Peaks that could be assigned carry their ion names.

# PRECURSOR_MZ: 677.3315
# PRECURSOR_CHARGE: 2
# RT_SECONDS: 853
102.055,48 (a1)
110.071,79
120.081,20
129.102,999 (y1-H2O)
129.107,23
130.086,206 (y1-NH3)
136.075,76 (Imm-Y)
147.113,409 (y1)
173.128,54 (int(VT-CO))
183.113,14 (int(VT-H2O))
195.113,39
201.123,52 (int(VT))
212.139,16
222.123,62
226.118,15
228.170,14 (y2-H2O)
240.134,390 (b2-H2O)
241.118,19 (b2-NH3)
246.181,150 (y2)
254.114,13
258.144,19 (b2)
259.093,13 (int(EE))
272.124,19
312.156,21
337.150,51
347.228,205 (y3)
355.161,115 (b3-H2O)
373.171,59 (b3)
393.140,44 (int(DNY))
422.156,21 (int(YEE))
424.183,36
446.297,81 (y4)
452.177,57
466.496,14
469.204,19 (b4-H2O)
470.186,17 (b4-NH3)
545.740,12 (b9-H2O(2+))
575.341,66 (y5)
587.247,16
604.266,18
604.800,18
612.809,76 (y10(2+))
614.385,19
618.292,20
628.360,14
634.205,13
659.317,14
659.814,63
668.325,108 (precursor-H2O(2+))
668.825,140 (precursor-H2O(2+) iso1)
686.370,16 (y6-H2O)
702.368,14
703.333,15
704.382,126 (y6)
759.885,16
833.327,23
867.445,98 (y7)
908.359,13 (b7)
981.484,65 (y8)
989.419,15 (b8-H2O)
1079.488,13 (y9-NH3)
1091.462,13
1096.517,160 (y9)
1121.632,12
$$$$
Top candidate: EKDNYEEVTVK 99%
PTMs: none
Chemical formula: C58H92N14O23
Explained intensity: 84%
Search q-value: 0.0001
Neutral mass: 1352.648 Da

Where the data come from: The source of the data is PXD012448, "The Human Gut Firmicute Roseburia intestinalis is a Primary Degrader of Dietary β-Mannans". The biological material was derived from Roseburia intestinalis L1-82. Sample details: strain: L1-82; genome: PRJNA30005; medium: YCFA with 0.5% glucose; time: mid-exponential phase. The peptides result from digestion with trypsin. Acquisition details: instrument Q Exactive, fragmentation HCD.